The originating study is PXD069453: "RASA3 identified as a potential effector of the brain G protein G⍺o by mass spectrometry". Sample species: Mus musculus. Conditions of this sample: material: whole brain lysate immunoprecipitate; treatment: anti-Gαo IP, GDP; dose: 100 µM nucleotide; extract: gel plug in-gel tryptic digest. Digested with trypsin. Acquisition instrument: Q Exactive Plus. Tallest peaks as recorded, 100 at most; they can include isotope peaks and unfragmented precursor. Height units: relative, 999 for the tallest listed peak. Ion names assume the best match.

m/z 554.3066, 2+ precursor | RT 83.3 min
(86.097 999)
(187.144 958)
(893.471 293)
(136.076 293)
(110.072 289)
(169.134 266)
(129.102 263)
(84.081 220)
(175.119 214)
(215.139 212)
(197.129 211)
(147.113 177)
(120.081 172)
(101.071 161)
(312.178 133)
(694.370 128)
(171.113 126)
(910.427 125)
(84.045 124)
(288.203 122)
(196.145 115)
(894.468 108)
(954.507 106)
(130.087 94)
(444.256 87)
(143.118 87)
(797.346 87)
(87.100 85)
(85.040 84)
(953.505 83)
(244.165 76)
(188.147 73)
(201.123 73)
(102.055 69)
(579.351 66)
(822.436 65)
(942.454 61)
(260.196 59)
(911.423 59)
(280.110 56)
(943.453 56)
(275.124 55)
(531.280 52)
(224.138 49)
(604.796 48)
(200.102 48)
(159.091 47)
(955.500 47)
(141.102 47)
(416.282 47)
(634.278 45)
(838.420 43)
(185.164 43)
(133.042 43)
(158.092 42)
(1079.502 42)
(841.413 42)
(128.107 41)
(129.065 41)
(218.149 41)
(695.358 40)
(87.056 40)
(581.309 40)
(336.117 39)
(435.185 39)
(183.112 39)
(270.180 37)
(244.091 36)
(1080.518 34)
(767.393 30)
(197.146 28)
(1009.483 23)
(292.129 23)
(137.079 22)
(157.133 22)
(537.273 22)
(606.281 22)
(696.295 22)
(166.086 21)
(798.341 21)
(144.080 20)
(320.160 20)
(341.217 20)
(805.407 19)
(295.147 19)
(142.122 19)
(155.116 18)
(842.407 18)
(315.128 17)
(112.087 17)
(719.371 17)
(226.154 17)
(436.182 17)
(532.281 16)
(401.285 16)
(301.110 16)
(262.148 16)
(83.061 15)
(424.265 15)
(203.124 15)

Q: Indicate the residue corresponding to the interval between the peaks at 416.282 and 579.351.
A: The interval measures 163.069 and matches tyrosine (Y), residue mass 163.063.

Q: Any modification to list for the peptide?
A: Nope.

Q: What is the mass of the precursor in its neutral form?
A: By the relation M = (m/z − 1.00728) × 2, M is 1106.599 Da.

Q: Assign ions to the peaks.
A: y1+ +K (147.11), y2+ +L (260.20), y4+ +GV (416.28), y5+ +Y (579.35), y6+ +D (694.37), y7+ +Q (822.44), y8+ +A (893.47), b2+ +TI (215.14), y1-H2O+ (129.10), y1-NH3+ (130.09), y7-NH3+ (805.41), b2-H2O+ (197.13), a2+ (187.14), internal AQ (200.10), internal QD (244.09), internal GVL (270.18), internal AQD (315.13), internal YGV (320.16), internal DYG (336.12), internal DYGV (435.19), imm(Q-NH3) (84.05), imm(K-NH3) (84.08), imm(L/I) (86.10), imm(Q) (101.07), imm(Y) (136.08), imm(L/I) 13C (87.10), imm(Y) 13C (137.08), a2+ 13C (188.15), y8+ 13C (894.47)

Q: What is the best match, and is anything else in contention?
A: TIAQDYGVLK
Match confidence: 99%

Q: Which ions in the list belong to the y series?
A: y1, y2, y4, y5, y6, y7 and y8.

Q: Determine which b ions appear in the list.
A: b2.

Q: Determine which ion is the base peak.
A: m/z 86.097 = imm(L/I); the immonium ion of leucine or isoleucine.

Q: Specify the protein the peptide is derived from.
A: Peroxiredoxin-1 (Prdx1, P35700), residues 111 to 120.